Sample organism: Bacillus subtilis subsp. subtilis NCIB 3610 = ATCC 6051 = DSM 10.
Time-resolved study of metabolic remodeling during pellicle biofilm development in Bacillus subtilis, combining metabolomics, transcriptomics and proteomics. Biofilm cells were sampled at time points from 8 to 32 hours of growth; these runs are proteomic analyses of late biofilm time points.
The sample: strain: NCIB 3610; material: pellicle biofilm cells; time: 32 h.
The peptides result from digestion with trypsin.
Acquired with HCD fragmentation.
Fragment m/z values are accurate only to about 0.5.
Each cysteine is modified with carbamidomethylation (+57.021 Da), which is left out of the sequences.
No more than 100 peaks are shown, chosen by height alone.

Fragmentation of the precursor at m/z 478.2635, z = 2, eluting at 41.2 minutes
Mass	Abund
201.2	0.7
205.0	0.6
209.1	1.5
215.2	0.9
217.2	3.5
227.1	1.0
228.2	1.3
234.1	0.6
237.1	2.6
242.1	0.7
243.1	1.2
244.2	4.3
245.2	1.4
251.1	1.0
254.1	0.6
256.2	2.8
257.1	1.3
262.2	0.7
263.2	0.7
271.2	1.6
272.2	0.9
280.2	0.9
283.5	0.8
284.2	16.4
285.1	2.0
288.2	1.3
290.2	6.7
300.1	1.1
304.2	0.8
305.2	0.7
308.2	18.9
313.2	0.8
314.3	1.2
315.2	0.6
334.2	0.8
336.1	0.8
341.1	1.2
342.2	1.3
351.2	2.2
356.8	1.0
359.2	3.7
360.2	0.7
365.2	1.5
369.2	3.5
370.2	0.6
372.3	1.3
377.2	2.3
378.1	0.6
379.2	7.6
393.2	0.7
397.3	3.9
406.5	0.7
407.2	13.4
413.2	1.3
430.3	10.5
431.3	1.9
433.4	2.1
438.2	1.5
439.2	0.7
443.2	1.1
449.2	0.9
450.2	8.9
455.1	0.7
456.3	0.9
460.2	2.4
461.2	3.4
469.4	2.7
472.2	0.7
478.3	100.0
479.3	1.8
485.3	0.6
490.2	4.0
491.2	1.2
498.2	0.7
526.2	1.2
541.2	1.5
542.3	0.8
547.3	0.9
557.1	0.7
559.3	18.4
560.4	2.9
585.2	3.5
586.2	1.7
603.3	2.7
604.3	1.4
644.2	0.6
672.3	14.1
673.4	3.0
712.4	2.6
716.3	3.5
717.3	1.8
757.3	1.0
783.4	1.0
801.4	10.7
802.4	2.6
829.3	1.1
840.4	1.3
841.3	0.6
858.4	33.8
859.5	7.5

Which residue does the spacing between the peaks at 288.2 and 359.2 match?
Difference 71.0, in line with alanine (A) (residue mass 71.0).

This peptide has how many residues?
The peptide is 9 residues long.

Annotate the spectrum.
y2 288.2, y3 359.2, y4 430.3, y5 559.3, y6 672.3, y7 801.4, y8 858.4, b3 284.2, b4 397.3, b5 526.2, y3-NH3 342.2, y4-NH3 413.2, y7-H2O 783.4, b4-H2O 379.2, a3 256.2, a4 369.2, y3 M+1 360.2, y4 M+1 431.3, y5 M+1 560.4, y6 M+1 673.4, y7 M+1 802.4, y8 M+1 859.5

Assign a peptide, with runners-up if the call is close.
PGEIEAALR (99%)